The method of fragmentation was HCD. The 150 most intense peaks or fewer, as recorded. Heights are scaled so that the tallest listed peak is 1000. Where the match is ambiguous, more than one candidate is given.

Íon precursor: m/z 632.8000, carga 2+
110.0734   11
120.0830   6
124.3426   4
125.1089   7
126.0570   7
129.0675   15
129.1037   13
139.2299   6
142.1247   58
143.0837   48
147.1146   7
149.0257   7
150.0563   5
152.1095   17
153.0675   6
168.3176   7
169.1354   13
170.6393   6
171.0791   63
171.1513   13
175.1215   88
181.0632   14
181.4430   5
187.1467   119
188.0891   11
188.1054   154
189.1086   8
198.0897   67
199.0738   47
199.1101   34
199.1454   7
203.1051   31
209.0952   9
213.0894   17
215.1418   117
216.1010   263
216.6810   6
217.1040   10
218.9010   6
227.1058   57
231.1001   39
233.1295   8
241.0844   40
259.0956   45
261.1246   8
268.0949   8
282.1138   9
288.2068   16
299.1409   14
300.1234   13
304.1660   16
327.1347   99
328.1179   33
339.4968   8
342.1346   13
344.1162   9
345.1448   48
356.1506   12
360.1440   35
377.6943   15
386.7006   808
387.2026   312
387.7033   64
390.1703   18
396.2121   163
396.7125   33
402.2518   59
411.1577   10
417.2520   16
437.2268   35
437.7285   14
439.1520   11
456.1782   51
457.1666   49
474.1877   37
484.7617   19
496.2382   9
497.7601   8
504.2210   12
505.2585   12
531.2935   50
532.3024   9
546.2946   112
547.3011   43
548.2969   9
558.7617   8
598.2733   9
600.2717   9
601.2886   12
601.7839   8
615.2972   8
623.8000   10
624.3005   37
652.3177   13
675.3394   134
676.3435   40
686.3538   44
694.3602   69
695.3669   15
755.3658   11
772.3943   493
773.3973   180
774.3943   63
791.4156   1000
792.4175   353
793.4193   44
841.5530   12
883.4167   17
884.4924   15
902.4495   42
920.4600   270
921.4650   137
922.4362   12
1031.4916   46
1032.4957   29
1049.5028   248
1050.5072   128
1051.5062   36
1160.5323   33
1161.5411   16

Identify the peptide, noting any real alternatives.
NTEEPYENIR
Posterior probability: 99%

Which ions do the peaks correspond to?
y1 = 175.12, a2 = 188.11, a2 iso1 = 189.11, b2-18 = 198.09, b2-17 = 199.07, internal EP-28 = 199.11, internal TE-28 = 203.11, internal EP-18 = 209.10, internal TE-18 = 213.09, b2 = 216.10, b2 iso1 = 217.10, internal EP = 227.11, internal TE = 231.10, internal PY-28 = 233.13, internal EE-18 = 241.08, internal EE = 259.10, internal PY = 261.12, y2 = 288.21, b3-18 = 327.13, b3-17 = 328.12, internal TEE-18 = 342.13, b3 = 345.14, internal EEP = 356.15, internal TEE = 360.14, internal EPY = 390.17, y6^2 = 396.21, y6^2 iso1 = 396.71, y3 = 402.25, b4-18 = 456.18, b4-17 = 457.17, b4 = 474.19, y4 = 531.29, precursor-18^2 = 623.80, y5 = 694.36, y5 iso1 = 695.37, y6 = 791.42, y6 iso1 = 792.42, y6 iso2 = 793.42, y7-18 = 902.45, y7 = 920.46, y7 iso1 = 921.47, y8-18 = 1031.49, y8-18 iso1 = 1032.50, y8 = 1049.50, y8 iso1 = 1050.51, y8 iso2 = 1051.51

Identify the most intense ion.
Identity of m/z 791.4156: y6 - the last 6 residues (PYENIR), charge 1+.

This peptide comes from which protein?
Paired immunoglobulin-like type 2 receptor alpha (PILRA, Q9UKJ1), residues 241 to 250.

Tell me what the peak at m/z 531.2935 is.
That peak, m/z 531.2935, is y4: the last 4 residues (ENIR), charge 1+.